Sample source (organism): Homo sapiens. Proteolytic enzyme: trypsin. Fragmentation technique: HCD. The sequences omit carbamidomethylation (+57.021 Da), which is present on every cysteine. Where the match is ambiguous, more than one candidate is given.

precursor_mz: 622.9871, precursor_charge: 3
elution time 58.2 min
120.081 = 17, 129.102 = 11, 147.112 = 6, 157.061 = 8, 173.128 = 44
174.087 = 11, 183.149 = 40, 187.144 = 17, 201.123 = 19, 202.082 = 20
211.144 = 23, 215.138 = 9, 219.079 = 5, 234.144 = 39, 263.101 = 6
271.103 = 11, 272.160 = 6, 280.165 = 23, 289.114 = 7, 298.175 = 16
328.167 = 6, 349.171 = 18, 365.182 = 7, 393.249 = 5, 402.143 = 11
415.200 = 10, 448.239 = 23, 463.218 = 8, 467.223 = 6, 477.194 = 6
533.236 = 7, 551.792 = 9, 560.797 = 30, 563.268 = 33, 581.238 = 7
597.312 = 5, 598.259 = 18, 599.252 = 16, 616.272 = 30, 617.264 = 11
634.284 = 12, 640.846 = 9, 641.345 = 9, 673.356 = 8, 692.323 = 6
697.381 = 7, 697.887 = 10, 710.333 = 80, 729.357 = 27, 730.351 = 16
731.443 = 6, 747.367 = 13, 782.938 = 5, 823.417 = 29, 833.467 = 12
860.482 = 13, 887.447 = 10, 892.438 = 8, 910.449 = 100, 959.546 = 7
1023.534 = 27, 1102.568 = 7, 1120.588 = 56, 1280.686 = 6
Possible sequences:
  NSSMLTLPLSLFDVDSK | 99%
Modifications: none; Chemical formula: C82H135N19O28S; Theoretical neutral mass: 1865.9445 Da; Intensity explained: 81%; Cleavages seen: 14 of 16; Source protein: Ubl carboxyl-terminal hydrolase 18 (USP18, Q9UMW8); Species: Homo sapiens; Neutral mass: 1865.939 Da; Residues the ladder does not order: N1-S2, M4-L5
Peaks accounted for:
m/z 147.112: y1
m/z 234.144: y2
m/z 349.171: y3
m/z 448.239: y4
m/z 563.268: y5
m/z 710.333: y6
m/z 823.417: y7
m/z 910.449: y8
m/z 1023.534: y9
m/z 1120.588: y10
m/z 560.797: y10^2
m/z 202.082: b2
m/z 289.114: b3
m/z 533.236: b5
m/z 634.284: b6
m/z 747.367: b7
m/z 129.102: y1-H2O
m/z 692.323: y6-H2O
m/z 892.438: y8-H2O
m/z 1102.568: y10-H2O
m/z 551.792: y10-H2O^2
m/z 271.103: b3-H2O
m/z 402.143: b4-H2O
m/z 616.272: b6-H2O
m/z 617.264: b6-NH3
m/z 729.357: b7-H2O
m/z 174.087: a2
m/z 173.128: internal LS-CO
m/z 183.149: internal LP-CO
m/z 187.144: internal LT-CO
m/z 201.123: internal LS
m/z 211.144: internal LP
m/z 215.138: internal LT
m/z 219.079: internal SM
m/z 263.101: internal FD
m/z 280.165: internal PLS-H2O
m/z 298.175: internal PLS
m/z 463.218: internal SLFD
m/z 477.194: internal FDVD
m/z 673.356: internal PLSLFD
m/z 120.081: immonium F